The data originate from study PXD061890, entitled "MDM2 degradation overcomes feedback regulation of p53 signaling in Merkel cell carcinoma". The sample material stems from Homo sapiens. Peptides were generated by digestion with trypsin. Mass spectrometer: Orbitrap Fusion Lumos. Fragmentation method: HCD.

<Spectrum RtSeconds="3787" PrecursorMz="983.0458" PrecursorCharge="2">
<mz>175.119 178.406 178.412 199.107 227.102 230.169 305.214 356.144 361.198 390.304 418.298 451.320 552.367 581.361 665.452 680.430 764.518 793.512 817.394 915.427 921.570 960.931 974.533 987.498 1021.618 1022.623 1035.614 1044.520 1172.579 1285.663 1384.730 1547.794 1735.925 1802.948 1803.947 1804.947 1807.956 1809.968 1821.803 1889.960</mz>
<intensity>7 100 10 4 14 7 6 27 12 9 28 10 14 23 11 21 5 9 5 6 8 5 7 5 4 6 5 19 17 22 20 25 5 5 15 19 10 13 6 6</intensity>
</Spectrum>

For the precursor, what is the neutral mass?
Result 1964.077 Da; calc: (m/z − 1.00728) × 2.

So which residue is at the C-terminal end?
Arginine (R)

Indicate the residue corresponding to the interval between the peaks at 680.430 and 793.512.
Subtraction gives 113.082, which matches the residue mass of leucine or isoleucine (L/I) (113.084).

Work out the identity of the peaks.
y1 175.119
y2 361.198
y6 817.394
y8 987.498
y9 1044.520
y10 1172.579
y11 1285.663
y12 1384.730
y13 1547.794
b1 418.298
b2 581.361
b3 680.430
b4 793.512
b5 921.570
b7 1035.614
a1 390.304
precursor-NH3++ 974.533
whole tag 305.214

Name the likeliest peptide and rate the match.
[TMTpro]-LYVLQGGLAQQEWR - 0.99

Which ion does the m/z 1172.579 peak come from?
m/z 1172.579 = y10; the last 10 residues (QGGLAQQEWR), charge 1+.

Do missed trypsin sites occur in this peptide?
Missed sites: 0.

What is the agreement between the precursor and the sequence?
Theoretical m/z = 983.0475, thus error = -1.7 ppm.